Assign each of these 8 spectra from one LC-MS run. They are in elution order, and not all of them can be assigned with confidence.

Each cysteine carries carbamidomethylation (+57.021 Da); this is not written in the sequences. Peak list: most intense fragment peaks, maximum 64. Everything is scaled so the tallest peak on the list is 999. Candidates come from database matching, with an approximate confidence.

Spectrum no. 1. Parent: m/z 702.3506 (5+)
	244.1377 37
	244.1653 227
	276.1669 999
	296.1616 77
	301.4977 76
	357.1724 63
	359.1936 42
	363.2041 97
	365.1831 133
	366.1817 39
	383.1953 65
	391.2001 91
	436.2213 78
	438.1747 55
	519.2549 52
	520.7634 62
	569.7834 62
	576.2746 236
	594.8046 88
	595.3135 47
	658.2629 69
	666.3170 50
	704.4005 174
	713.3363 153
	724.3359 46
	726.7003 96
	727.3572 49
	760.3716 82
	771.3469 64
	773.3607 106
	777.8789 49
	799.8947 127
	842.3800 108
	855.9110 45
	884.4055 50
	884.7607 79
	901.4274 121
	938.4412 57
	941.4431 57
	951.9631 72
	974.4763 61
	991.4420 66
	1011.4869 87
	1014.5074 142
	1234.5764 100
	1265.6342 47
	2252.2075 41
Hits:
1. EALSAAADKGDTTVTVGVRPEHFDVVEHGAGDTR: 90%
Calculated mass: 3506.7026 Da | Explained intensity: 47% | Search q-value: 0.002 | Precursor neutral mass: 3506.717 Da
Identified fragments: 276.1669 [y2]; 296.1616 [b3-H2O]; 357.1724 [y7²⁺]; 366.1817 [int. VEH]; 383.1953 [b4-H2O]; 391.2001 [y3]; 519.2549 [y5]; 520.7634 [y10²⁺]; 576.2746 [y6]; 713.3363 [y7]; 726.7003 [y20³⁺]; 842.3800 [y8]; 941.4431 [y9]; 951.9631 [y17-H2O²⁺]; 1011.4869 [b11-H2O]

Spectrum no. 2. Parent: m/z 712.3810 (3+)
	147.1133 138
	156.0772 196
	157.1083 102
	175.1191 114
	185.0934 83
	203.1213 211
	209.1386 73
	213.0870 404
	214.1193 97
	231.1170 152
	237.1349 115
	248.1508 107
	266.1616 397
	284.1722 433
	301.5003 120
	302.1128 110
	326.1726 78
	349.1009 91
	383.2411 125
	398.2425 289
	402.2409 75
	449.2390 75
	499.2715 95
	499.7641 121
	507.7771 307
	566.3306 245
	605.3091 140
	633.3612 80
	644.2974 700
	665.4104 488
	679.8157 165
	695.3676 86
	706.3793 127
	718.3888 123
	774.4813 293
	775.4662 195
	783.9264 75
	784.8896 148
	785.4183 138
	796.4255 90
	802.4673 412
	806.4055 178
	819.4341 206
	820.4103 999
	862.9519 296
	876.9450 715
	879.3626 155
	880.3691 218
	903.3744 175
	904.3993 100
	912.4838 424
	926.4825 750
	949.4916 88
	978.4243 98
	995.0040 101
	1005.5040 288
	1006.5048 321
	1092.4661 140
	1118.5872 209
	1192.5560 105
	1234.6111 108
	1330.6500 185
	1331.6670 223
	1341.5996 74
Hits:
1. VADRWCDRLDAPLAIVHK: 90%
Calculated mass: 2134.1106 Da | Explained intensity: 37% | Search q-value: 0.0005 | Precursor neutral mass: 2134.121 Da
Identified fragments: 147.1133 [y1]; 266.1616 [y2-H2O]; 284.1722 [y2]; 383.2411 [y3]; 644.2974 [b10²⁺]; 679.8157 [b11²⁺]; 706.3793 [prec-H2O³⁺]; 784.8896 [b13²⁺]; 820.4103 [b14²⁺]; 876.9450 [b15²⁺]; 903.3744 [b7]; 926.4825 [b16²⁺]; 995.0040 [b17²⁺]; 1341.5996 [b11-NH3]

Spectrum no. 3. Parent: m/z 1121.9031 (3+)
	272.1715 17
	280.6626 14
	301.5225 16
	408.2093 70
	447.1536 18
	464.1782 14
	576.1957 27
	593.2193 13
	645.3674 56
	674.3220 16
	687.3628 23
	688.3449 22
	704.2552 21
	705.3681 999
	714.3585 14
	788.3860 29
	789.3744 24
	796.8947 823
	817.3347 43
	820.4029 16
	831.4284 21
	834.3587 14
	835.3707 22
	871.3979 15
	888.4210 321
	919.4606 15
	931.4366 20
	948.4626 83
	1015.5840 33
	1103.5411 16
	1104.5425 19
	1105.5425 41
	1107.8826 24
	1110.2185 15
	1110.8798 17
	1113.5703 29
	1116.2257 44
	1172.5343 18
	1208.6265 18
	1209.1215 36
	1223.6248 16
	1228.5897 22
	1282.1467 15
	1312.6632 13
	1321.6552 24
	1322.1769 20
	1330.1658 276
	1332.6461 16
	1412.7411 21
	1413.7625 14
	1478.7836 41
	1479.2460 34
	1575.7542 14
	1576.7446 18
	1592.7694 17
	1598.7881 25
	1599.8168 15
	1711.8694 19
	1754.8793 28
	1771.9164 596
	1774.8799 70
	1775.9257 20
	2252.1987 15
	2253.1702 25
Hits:
1. GHGRPVSAGEPANLTLVDPAYRGEVDPAGFASR: 60%
2. anything else: 40%
Precursor neutral mass: 3362.687 Da
Identified fragments: 408.2093 [b4]; 674.3220 [int. PAYRGE]; 687.3628 [y7-H2O]; 688.3449 [y7-NH3]; 705.3681 [y7]; 714.3585 [b15-NH3²⁺]; 788.3860 [y15-NH3²⁺]; 796.8947 [y15²⁺]; 820.4029 [y8]; 919.4606 [y9]; 931.4366 [b10-NH3]; 948.4626 [b10]; 1105.5425 [y11]; 1116.2257 [prec-NH3³⁺]; 1208.6265 [y23²⁺]; 1209.1215 [y23²⁺+i]; 1321.6552 [b26-NH3²⁺]; 1330.1658 [b26²⁺]; 1575.7542 [y15-NH3]; 1576.7446 [y15-NH3+i]; 1592.7694 [y15]; 1754.8793 [b18-NH3]; 1771.9164 [b18]

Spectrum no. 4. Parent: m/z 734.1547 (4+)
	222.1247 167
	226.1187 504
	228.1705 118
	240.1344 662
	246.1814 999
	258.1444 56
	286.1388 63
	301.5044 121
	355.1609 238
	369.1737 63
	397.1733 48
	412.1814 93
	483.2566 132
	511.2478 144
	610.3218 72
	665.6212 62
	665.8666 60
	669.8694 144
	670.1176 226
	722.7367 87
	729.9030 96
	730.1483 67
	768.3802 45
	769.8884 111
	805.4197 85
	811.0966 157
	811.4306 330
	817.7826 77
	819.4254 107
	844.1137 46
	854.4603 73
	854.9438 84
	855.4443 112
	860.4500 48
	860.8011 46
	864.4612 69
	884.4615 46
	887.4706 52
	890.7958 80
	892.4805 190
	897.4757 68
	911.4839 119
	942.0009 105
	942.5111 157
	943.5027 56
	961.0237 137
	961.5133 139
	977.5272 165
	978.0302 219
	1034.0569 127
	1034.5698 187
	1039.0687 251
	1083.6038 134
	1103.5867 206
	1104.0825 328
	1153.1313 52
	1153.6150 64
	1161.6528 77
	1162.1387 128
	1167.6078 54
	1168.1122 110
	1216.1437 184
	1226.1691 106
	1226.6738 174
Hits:
1. EKPQEGVVLAVGPGRFENGERLPLDVK: 90%
Calculated mass: 2932.5771 Da | Explained intensity: 54% | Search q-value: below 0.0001 | Precursor neutral mass: 2932.590 Da
Identified fragments: 228.1705 [y2-H2O]; 240.1344 [b2-H2O]; 246.1814 [y2]; 258.1444 [b2]; 286.1388 [int. EGV]; 355.1609 [int. PQE]; 412.1814 [int. PQEG]; 483.2566 [b4]; 511.2478 [int. PQEGV]; 610.3218 [int. PQEGVV]; 669.8694 [y25⁴⁺]; 670.1176 [y25⁴⁺+i]; 722.7367 [y20³⁺]; 729.9030 [prec-NH3⁴⁺]; 730.1483 [prec-NH3⁴⁺+i]; 768.3802 [b7]; 817.7826 [y23³⁺]; 855.4443 [y15-NH3²⁺]; 892.4805 [y16²⁺]; 897.4757 [b17²⁺]; 942.0009 [y17²⁺]; 942.5111 [y17²⁺+i]; 977.5272 [y18²⁺]; 978.0302 [y18²⁺+i]; 1034.0569 [y19²⁺]; 1083.6038 [y20²⁺]; 1153.1313 [y22-NH3²⁺]; 1161.6528 [y22²⁺]; 1226.1691 [y23²⁺]; 1226.6738 [y23²⁺+i]

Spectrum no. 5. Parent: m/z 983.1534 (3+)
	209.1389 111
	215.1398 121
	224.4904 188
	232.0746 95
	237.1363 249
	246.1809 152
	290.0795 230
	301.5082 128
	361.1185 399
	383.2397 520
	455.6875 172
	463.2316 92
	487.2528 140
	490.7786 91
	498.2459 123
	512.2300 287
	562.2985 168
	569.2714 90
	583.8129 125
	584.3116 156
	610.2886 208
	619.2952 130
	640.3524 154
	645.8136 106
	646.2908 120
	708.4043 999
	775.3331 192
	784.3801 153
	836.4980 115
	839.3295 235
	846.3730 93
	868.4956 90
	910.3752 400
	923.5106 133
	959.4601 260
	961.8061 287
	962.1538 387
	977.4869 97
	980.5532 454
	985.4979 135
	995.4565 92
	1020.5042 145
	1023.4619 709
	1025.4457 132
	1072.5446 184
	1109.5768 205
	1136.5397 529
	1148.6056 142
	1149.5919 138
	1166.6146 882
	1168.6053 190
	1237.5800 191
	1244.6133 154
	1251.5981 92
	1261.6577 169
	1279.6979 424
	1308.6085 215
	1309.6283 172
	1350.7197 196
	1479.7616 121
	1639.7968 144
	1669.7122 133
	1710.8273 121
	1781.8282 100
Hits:
1. AM[Oxidation]REGYDAIITACEALGEGSKPLDHVK: 99%
Calculated mass: 2946.4215 Da | Explained intensity: 80% | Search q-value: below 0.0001 | Precursor neutral mass: 2946.438 Da
Identified fragments: 209.1389 [int. HV-CO]; 215.1398 [int. IT]; 232.0746 [int. AC]; 237.1363 [int. HV]; 246.1809 [y2]; 290.0795 [int. CE]; 361.1185 [int. ACE]; 383.2397 [y3]; 455.6875 [b8²⁺]; 463.2316 [int. PLDH]; 490.7786 [y9²⁺]; 512.2300 [b9²⁺]; 562.2985 [int. PLDHV]; 583.8129 [y11²⁺]; 584.3116 [y11²⁺+i]; 610.2886 [b11-H2O²⁺]; 619.2952 [b11²⁺]; 640.3524 [y12²⁺]; 645.8136 [b12-H2O²⁺]; 646.2908 [b12-NH3²⁺]; 708.4043 [y6]; 775.3331 [b7-CH4SO]; 836.4980 [y7]; 839.3295 [b7]; 846.3730 [b8-CH4SO]; 910.3752 [b8]; 959.4601 [y26³⁺]; 961.8061 [prec-CH4SO³⁺]; 977.4869 [prec-NH3³⁺]; 980.5532 [y9]; 995.4565 [a9]; 1023.4619 [b9]; 1072.5446 [b10-CH4SO]; 1109.5768 [y10]; 1136.5397 [b10]; 1148.6056 [y11-H2O]; 1149.5919 [y11-NH3]; 1166.6146 [y11]; 1237.5800 [b11]; 1279.6979 [y12]; 1308.6085 [b12]; 1350.7197 [y13]; 1479.7616 [y14]; 1639.7968 [y15]; 1710.8273 [y16]; 1781.8282 [b16]

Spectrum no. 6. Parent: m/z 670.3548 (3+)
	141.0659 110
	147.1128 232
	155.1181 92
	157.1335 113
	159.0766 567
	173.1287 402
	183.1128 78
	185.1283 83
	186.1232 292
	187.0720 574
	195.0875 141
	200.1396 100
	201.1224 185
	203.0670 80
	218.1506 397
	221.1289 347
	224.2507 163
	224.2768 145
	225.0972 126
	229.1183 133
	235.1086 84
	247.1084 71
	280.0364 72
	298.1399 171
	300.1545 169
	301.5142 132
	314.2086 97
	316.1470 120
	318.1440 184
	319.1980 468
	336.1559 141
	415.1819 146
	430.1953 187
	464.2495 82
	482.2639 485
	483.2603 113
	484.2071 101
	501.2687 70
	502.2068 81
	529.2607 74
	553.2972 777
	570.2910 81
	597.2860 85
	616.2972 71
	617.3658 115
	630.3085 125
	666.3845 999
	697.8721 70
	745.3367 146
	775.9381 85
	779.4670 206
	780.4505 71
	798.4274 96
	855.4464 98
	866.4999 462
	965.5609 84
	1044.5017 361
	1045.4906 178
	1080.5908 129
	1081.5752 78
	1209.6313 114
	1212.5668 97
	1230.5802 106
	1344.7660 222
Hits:
1. DALDSIGKEDVSILAYTAK: 99%
Calculated mass: 2008.0365 Da | Explained intensity: 70% | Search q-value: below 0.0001 | Precursor neutral mass: 2008.043 Da
Identified fragments: 147.1128 [y1]; 157.1335 [int. AL-CO]; 159.0766 [a2]; 185.1283 [int. AL]; 186.1232 [int. GK]; 187.0720 [b2]; 200.1396 [y2-H2O]; 201.1224 [y2-NH3]; 203.0670 [int. DS]; 218.1506 [y2]; 229.1183 [int. LD]; 235.1086 [int. AY]; 300.1545 [b3]; 314.2086 [int. SIL]; 318.1440 [int. AYT-H2O]; 319.1980 [y3]; 336.1559 [int. AYT]; 415.1819 [b4]; 430.1953 [int. GKED]; 464.2495 [y4-H2O]; 482.2639 [y4]; 484.2071 [b5-H2O]; 502.2068 [b5]; 553.2972 [y5]; 597.2860 [b6-H2O]; 666.3845 [y6]; 697.8721 [y13²⁺]; 779.4670 [y7]; 855.4464 [y16²⁺]; 866.4999 [y8]; 965.5609 [y9]; 1044.5017 [b10]; 1080.5908 [y10]; 1209.6313 [y11]; 1212.5668 [b12-H2O]; 1230.5802 [b12]

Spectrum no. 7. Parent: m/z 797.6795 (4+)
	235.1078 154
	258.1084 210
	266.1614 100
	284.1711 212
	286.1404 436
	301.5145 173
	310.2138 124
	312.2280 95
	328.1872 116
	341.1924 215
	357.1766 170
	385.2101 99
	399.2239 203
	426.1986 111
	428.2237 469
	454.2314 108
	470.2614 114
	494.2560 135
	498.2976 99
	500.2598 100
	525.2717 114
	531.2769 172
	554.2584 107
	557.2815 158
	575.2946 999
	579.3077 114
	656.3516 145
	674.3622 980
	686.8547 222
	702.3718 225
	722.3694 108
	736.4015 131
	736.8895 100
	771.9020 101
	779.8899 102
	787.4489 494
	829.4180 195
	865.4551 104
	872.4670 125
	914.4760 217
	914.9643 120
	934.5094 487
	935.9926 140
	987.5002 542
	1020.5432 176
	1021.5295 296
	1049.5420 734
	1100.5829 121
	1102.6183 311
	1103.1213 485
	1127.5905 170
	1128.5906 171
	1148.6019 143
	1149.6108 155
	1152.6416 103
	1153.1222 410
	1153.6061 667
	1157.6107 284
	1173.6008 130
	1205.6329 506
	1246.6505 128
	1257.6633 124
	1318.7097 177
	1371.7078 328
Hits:
1. VLVDAAQSVPHRPVDVADLGVDFLVFSGHK: 90%
Calculated mass: 3186.6826 Da | Explained intensity: 59% | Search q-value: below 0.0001 | Precursor neutral mass: 3186.689 Da
Identified fragments: 235.1078 [int. FS]; 258.1084 [int. DAA]; 266.1614 [y2-H2O]; 284.1711 [y2]; 286.1404 [int. VDA]; 312.2280 [b3]; 328.1872 [int. LVD]; 341.1924 [y3]; 357.1766 [int. VDAA]; 385.2101 [int. VDVA]; 399.2239 [int. LVDA]; 428.2237 [y4]; 498.2976 [b5]; 525.2717 [y9²⁺]; 557.2815 [y5-H2O]; 575.2946 [y5]; 656.3516 [y6-H2O]; 674.3622 [y6]; 787.4489 [y7]; 934.5094 [y8]; 1020.5432 [b20²⁺]; 1049.5420 [y9]; 1100.5829 [b11-NH3]; 1127.5905 [b22²⁺]; 1148.6019 [y10]; 1149.6108 [y10+i]; 1153.1222 [y21²⁺]; 1205.6329 [y11]; 1257.6633 [b24²⁺]; 1318.7097 [y12]; 1371.7078 [b26-H2O²⁺]

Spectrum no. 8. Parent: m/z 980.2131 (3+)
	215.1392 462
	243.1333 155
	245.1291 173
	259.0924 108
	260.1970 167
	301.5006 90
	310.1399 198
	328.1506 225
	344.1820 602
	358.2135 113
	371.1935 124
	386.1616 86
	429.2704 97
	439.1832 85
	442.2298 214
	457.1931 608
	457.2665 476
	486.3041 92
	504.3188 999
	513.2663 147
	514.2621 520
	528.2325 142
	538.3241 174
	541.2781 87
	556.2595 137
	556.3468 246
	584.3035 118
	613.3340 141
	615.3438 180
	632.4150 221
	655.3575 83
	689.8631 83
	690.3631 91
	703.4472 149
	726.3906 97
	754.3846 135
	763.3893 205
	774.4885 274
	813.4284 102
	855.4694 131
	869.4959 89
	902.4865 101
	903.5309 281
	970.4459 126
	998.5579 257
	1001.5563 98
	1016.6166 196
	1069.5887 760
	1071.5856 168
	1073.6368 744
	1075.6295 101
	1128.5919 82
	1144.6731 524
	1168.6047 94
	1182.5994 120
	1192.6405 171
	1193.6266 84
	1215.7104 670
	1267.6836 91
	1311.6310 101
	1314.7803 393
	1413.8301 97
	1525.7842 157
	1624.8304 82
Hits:
1. TIELVKGGAEAPTEEVVAAGLEAAKPFIK: 99%
Calculated mass: 2937.6063 Da | Explained intensity: 72% | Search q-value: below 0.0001 | Precursor neutral mass: 2937.617 Da
Identified fragments: 215.1392 [b2]; 243.1333 [int. IE]; 245.1291 [int. PF]; 259.0924 [int. EE]; 260.1970 [y2]; 310.1399 [int. PTE-H2O]; 328.1506 [int. PTE]; 344.1820 [b3]; 358.2135 [int. PFI]; 371.1935 [int. AGLE]; 429.2704 [a4]; 457.1931 [int. PTEE]; 457.2665 [b4]; 504.3188 [y4]; 538.3241 [b5-H2O]; 556.2595 [int. PTEEV]; 632.4150 [y5]; 689.8631 [b14-H2O²⁺]; 690.3631 [b14-NH3²⁺]; 703.4472 [y6]; 754.3846 [b15-H2O²⁺]; 763.3893 [b15²⁺]; 774.4885 [y7]; 903.5309 [y8]; 998.5579 [b10]; 1016.6166 [y9]; 1069.5887 [b11]; 1073.6368 [y10]; 1144.6731 [y11]; 1215.7104 [y12]; 1267.6836 [b13]; 1314.7803 [y13]; 1525.7842 [b15]; 1624.8304 [b16]

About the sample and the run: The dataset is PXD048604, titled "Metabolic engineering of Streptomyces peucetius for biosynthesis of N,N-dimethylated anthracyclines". Taxonomy: Streptomyces peucetius subsp. caesius. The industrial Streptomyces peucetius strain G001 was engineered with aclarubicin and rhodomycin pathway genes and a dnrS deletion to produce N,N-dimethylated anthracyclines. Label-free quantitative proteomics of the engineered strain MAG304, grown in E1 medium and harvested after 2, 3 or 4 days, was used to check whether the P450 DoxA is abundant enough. The protease here was trypsin. The peptide ions were fragmented by HCD; the mass spectrometer was Q Exactive HF.